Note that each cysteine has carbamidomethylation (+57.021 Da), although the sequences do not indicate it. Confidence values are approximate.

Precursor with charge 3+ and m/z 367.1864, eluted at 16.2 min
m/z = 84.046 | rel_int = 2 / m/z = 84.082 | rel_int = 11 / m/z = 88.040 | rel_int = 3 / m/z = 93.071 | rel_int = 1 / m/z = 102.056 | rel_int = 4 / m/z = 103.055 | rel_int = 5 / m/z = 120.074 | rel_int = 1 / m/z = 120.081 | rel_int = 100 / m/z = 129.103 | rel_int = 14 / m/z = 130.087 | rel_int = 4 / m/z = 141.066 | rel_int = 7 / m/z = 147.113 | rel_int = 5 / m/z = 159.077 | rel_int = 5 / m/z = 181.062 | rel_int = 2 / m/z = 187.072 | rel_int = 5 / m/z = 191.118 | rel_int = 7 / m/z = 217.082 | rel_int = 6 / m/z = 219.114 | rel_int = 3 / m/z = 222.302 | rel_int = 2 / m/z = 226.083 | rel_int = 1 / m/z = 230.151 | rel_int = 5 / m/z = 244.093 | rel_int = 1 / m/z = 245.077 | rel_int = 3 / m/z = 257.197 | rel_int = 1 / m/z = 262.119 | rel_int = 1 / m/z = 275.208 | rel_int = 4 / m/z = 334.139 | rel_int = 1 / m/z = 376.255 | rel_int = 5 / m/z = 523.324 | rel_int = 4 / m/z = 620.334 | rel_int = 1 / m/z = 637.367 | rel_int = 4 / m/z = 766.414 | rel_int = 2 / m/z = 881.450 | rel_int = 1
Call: FADENFTKK
Probability: 99%
Modified residues: none; Explained intensity: 92%; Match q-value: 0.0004; Source protein: Peptidyl-prolyl cis-trans isomerase (SMACR_01404, A0A8S8ZUD7); Protein's organism: Sordaria macrospora; Neutral mass: 1098.537 Da; Residues whose order the peaks leave open: F1-A2
Labelled peaks: imm(E-H2O) at 84.046, imm(K-NH3) at 84.082, imm(D) at 88.040, imm(E) at 102.056, imm(F) at 120.081, y1-H2O at 129.103, y1-NH3 at 130.087, y1 at 147.113, int(AD-CO) at 159.077, int(AD) at 187.072, a2 at 191.118, int(DE-CO) at 217.082, b2 at 219.114, int(EN-H2O) at 226.083, int(TK) at 230.151, int(EN) at 244.093, int(DE) at 245.077, y2-H2O at 257.197, int(NF) at 262.119, y2 at 275.208, b3 at 334.139, y3 at 376.255, y4 at 523.324, y5-NH3 at 620.334, y5 at 637.367, y6 at 766.414, y7 at 881.450

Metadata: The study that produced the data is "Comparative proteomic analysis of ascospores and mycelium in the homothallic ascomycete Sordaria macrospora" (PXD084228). The sample comes from Sordaria macrospora. Protease: trypsin. Spectra from Q Exactive HF, fragmentation method HCD.